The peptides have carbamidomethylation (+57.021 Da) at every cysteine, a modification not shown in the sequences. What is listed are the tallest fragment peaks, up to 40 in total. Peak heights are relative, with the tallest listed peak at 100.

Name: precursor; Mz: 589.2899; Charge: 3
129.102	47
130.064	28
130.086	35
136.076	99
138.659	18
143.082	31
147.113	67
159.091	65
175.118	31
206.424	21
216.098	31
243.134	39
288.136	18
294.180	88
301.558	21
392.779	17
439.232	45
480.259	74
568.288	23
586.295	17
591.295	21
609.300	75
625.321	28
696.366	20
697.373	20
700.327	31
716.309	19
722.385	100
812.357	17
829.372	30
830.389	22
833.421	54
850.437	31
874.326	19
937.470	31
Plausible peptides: {"LSHTFNESQIEWFK": "99%"}
PTMs: none
Molecular formula: C82H116N20O24
Calculated monoisotopic mass: 1764.8471 Da
Share of listed intensity explained: 67%
Cleavages seen: 9 of 13
Observed mass: 1764.848 Da
Stretches of unproven order: L1-T4, N6-E7
Peaks accounted for: 129.102 [y1-18], 130.086 [y1-17], 147.113 [y1], 159.091 [imm W], 216.098 [internal SQ], 243.134 [internal IE], 294.180 [y2], 439.232 [b4], 480.259 [y3], 568.288 [b5-18], 586.295 [b5], 591.295 [y4-18], 609.300 [y4], 722.385 [y5], 812.357 [b7-17], 829.372 [b7], 833.421 [y6-17], 850.437 [y6], 937.470 [y7]

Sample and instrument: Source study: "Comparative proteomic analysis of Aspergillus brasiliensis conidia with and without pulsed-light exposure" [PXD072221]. organism=Aspergillus brasiliensis CBS 101740. The sample: strain: CBS 101740; material: conidia; treatment: untreated control; dose: 0 J/cm2. Protein cleavage by trypsin. Acquisition was done on Q Exactive HF.